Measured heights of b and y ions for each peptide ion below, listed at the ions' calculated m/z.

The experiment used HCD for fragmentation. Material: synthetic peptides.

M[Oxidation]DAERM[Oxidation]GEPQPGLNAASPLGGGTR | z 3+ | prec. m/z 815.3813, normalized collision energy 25
175.119 : 1 <y1>
263.070 : 2 <b2>
329.188 : 4 <y7(2+)>
334.107 : 1 <b3>
372.704 : 2 <y8(2+)>
390.210 : 1 <y4>
447.231 : 3 <y5>
463.149 : 1 <b4>
476.679 : 4 <b8(2+)>
525.205 : 3 <b9(2+)>
589.234 : 12 <b10(2+)>
619.250 : 1 <b5>
634.341 : 39 <y14(2+)>
657.368 : 18 <y7>
666.271 : 8 <b12(2+)>
722.813 : 6 <b13(2+)>
744.400 : 17 <y8>
746.897 : 9 <y16(2+)>
779.835 : 4 <b14(2+)>
815.437 : 100 <y9>
823.307 : 1 <b7>
850.872 : 4 <b16(2+)>
886.474 : 9 <y10>
894.388 : 2 <b17(2+)>
952.350 : 23 <b8>
1000.517 : 17 <y11>
1170.623 : 2 <y13>
1177.461 : 24 <b10>
1267.675 : 16 <y14>
1444.620 : 1 <b13>

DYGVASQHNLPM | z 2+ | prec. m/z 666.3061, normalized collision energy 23
150.058 : 1 <y1>
247.111 : 100 <y2>
279.098 : 6 <b2>
336.119 : 18 <b3>
360.195 : 2 <y3>
435.187 : 10 <b4>
449.216 : 1 <y8(2+)>
486.712 : 1 <b9(2+)>
498.750 : 1 <y9(2+)>
506.225 : 4 <b5>
527.261 : 3 <y10(2+)>
543.254 : 5 <b10(2+)>
591.781 : 4 <b11(2+)>
593.257 : 1 <b6>
608.793 : 1 <y11(2+)>
611.297 : 2 <y5>
739.356 : 1 <y6>
826.388 : 7 <y7>
858.374 : 1 <b8>
897.425 : 19 <y8>
972.417 : 4 <b9>
996.493 : 2 <y9>
1053.515 : 6 <y10>
1085.501 : 57 <b10>

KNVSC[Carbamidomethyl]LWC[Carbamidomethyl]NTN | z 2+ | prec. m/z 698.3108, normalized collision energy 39
133.061 : 100 <y1>
234.108 : 58 <y2>
243.145 : 30 <b2>
295.142 : 6 <b5(2+)>
342.214 : 37 <b3>
348.151 : 4 <y3>
429.246 : 13 <b4>
444.723 : 3 <b7(2+)>
508.182 : 3 <y4>
589.276 : 28 <b5>
702.360 : 53 <b6>
888.440 : 18 <b7>
1048.470 : 4 <b8>

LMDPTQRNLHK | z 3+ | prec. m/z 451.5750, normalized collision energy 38
147.113 : 76 <y1>
245.132 : 9 <b2>
284.172 : 36 <y2>
360.159 : 3 <b3>
397.256 : 3 <y3>
448.757 : 8 <y7(2+)>
497.283 : 100 <y8(2+)>
511.299 : 2 <y4>
554.797 : 15 <y9(2+)>
620.317 : 4 <y10(2+)>
667.400 : 12 <y5>
795.458 : 16 <y6>
842.419 : 8 <b7>
896.506 : 27 <y7>
956.462 : 11 <b8>
993.559 : 21 <y8>

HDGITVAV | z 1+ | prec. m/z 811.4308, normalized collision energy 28
253.093 : 50 <b2>
288.192 : 4 <y3>
310.115 : 30 <b3>
389.239 : 3 <y4>
423.199 : 95 <b4>
524.246 : 51 <b5>
623.315 : 100 <b6>
694.352 : 85 <b7>

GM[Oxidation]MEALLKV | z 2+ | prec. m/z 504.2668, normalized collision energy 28
118.086 : 10 <y1>
205.064 : 60 <b2>
246.181 : 51 <y2>
336.105 : 11 <b3>
359.265 : 18 <y3>
402.238 : 2 <y7(2+)>
445.727 : 2 <b8(2+)>
465.147 : 4 <b4>
472.349 : 11 <y4>
475.756 : 8 <y8(2+)>
536.184 : 6 <b5>
543.386 : 21 <y5>
649.268 : 19 <b6>
672.429 : 31 <y6>
762.352 : 14 <b7>
803.470 : 100 <y7>

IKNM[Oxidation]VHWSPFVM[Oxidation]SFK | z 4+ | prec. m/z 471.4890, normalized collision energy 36
147.113 : 94 <y1>
242.186 : 31 <b2>
264.628 : 4 <y4(2+)>
294.181 : 71 <y2>
370.200 : 5 <b6(2+)>
381.213 : 88 <y3>
436.223 : 18 <y7(2+)>
463.239 : 22 <b7(2+)>
506.755 : 98 <b8(2+)>
528.249 : 100 <y4>
555.282 : 24 <b9(2+)>
627.317 : 66 <y5>
628.816 : 9 <b10(2+)>
739.392 : 35 <b6>
774.385 : 8 <y6>
795.384 : 6 <b13(2+)>
1012.503 : 9 <b8>

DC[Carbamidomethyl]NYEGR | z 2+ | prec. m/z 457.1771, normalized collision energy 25
175.119 : 10 <y1>
232.140 : 29 <y2>
276.065 : 36 <b2>
361.183 : 29 <y3>
390.108 : 4 <b3>
399.664 : 11 <y6(2+)>
524.246 : 42 <y4>
638.289 : 100 <y5>

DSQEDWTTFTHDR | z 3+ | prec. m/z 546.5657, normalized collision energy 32
175.119 : 43 <y1>
203.066 : 25 <b2>
214.106 : 5 <y3(2+)>
264.630 : 12 <y4(2+)>
290.146 : 16 <y2>
331.125 : 4 <b3>
338.164 : 8 <y5(2+)>
388.688 : 18 <y6(2+)>
427.205 : 45 <y3>
439.212 : 27 <y7(2+)>
460.167 : 2 <b4>
528.253 : 83 <y4>
532.251 : 18 <y8(2+)>
589.765 : 20 <y9(2+)>
654.286 : 21 <y10(2+)>
675.321 : 85 <y5>
776.369 : 100 <y6>
877.416 : 84 <y7>
1063.496 : 14 <y8>
1178.522 : 4 <y9>

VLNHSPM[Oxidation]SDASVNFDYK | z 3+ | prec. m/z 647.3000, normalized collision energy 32
147.113 : 27 <y1>
213.160 : 34 <b2>
276.150 : 4 <b5(2+)>
310.176 : 90 <y2>
324.677 : 18 <b6(2+)>
327.203 : 3 <b3>
393.195 : 3 <y6(2+)>
398.195 : 35 <b7(2+)>
425.203 : 36 <y3>
441.711 : 8 <b8(2+)>
464.262 : 10 <b4>
472.230 : 1 <y8(2+)>
499.224 : 43 <b9(2+)>
534.743 : 5 <b10(2+)>
551.294 : 50 <b5>
572.271 : 36 <y4>
578.259 : 5 <b11(2+)>
648.346 : 4 <b6>
686.314 : 100 <y5>
695.303 : 5 <y12(2+)>
738.819 : 1 <y13(2+)>
758.348 : 1 <b14(2+)>
795.382 : 18 <b7>
807.349 : 3 <y14(2+)>
864.370 : 9 <y15(2+)>
872.415 : 85 <y7>
882.414 : 5 <b8>
920.912 : 4 <y16(2+)>
943.452 : 48 <y8>
997.441 : 16 <b9>
1058.479 : 15 <y9>
1068.478 : 7 <b10>
1145.511 : 25 <y10>
1155.510 : 6 <b11>
1254.578 : 2 <b12>
1389.599 : 6 <y12>
1476.631 : 2 <y13>

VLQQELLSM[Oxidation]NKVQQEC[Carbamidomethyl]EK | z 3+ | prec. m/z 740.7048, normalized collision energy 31
147.113 : 20 <y1>
213.160 : 70 <b2>
276.155 : 12 <y2>
341.218 : 33 <b3>
436.186 : 30 <y3>
524.758 : 7 <y8(2+)>
565.229 : 19 <y4>
598.320 : 17 <b5>
655.297 : 19 <y10(2+)>
693.287 : 30 <y5>
698.813 : 100 <y11(2+)>
755.355 : 73 <y12(2+)>
811.897 : 65 <y13(2+)>
821.346 : 42 <y6>
876.419 : 58 <y14(2+)>
920.414 : 39 <y7>
940.448 : 73 <y15(2+)>
972.979 : 23 <b16(2+)>
1004.477 : 44 <y16(2+)>
1048.509 : 11 <y8>
1061.019 : 12 <y17(2+)>
1162.552 : 17 <y9>

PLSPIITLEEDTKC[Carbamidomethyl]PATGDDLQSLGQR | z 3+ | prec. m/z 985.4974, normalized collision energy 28
175.119 : 13 <y1>
211.144 : 86 <b2>
298.176 : 60 <b3>
303.178 : 5 <y2>
360.199 : 19 <y3>
395.229 : 3 <b4>
473.283 : 6 <y4>
508.313 : 11 <b5>
560.315 : 17 <y5>
621.397 : 12 <b6>
679.339 : 51 <y13(2+)>
688.374 : 15 <y6>
722.445 : 9 <b7>
759.354 : 34 <y14(2+)>
799.411 : 31 <b14(2+)>
801.458 : 24 <y7>
823.402 : 9 <y15(2+)>
835.529 : 7 <b8>
847.937 : 4 <b15(2+)>
873.926 : 42 <y16(2+)>
883.456 : 6 <b16(2+)>
916.485 : 22 <y8>
931.439 : 8 <y17(2+)>
933.979 : 8 <b17(2+)>
995.960 : 13 <y18(2+)>
1031.512 : 11 <y9>
1060.482 : 23 <y19(2+)>
1077.517 : 5 <b20(2+)>
1088.533 : 41 <y10>
1117.024 : 16 <y20(2+)>
1167.547 : 37 <y21(2+)>
1189.581 : 34 <y11>
1208.641 : 23 <b11>
1224.090 : 7 <y22(2+)>
1260.618 : 11 <y12>
1309.689 : 9 <b12>
1357.671 : 100 <y13>
1372.674 : 36 <y25(2+)>
1437.784 : 10 <b13>
1517.701 : 32 <y14>
1597.814 : 7 <b14>